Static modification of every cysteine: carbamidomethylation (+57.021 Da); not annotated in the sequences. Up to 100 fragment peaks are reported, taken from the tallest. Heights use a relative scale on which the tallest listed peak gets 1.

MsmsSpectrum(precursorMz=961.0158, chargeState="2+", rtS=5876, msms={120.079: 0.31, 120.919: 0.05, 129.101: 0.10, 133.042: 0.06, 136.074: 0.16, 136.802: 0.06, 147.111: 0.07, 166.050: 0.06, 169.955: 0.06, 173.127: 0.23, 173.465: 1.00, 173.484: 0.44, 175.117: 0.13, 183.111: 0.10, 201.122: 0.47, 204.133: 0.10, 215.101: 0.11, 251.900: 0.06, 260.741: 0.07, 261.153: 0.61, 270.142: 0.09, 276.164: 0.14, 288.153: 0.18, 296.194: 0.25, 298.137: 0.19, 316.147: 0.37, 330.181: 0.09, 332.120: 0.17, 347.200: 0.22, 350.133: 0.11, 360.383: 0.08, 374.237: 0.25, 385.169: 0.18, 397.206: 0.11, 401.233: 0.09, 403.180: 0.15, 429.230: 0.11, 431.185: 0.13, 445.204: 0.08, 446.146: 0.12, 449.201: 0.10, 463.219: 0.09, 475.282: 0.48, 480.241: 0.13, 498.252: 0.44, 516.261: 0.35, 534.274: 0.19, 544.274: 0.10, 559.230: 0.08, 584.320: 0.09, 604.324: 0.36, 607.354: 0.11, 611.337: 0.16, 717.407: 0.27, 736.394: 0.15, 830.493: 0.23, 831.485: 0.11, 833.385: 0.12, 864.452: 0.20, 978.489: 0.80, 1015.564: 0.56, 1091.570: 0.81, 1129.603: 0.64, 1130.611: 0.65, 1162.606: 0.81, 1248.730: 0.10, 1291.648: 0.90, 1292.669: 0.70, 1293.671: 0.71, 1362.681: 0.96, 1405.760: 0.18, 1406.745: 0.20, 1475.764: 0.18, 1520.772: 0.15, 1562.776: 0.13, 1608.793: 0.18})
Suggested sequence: LSLSDLYNGQLLETLGGK
Confidence: 0.99
Modifications: none; Calculated monoisotopic mass: 1920.0204 Da; Precursor error: -1.7 ppm; Matched intensity: 48%; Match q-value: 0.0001; Source protein: Periostin isoform X1 (ROHU_012140, A0A498LEZ7); Taxon: Labeo rohita; Measured neutral mass: 1920.017 Da
Peak identities: 147.11 is y1 | 204.13 is y2 | 261.15 is y3 | 374.24 is y4 | 475.28 is y5 | 604.32 is y6 | 717.41 is y7 | 830.49 is y8 | 1015.56 is y10 | 1129.60 is y11 | 1292.67 is y12 | 1405.76 is y13 | 1520.77 is y14 | 201.12 is b2 | 401.23 is b4 | 516.26 is b5 | 129.10 is y1-H2O | 183.11 is b2-H2O | 296.19 is b3-H2O | 498.25 is b5-H2O | 611.34 is b6-H2O | 173.13 is a2 | 270.14 is SLS-H2O internal | 288.15 is SLS internal | 298.14 is LSD-H2O internal | 316.15 is LSD internal | 403.18 is SLSD internal | 429.23 is LSDL internal | 136.07 is imm. Y | 1130.61 is y11 13C | 1293.67 is y12 13C

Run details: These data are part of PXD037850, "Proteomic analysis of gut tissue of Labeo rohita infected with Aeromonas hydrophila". Species sampled: Labeo rohita. The sample: material: intestine tissue; treatment: vehicle (PBS injection); time: 48 hours post infection. Proteolytic enzyme: trypsin. MS2 spectra: HCD, acquired on Orbitrap Fusion.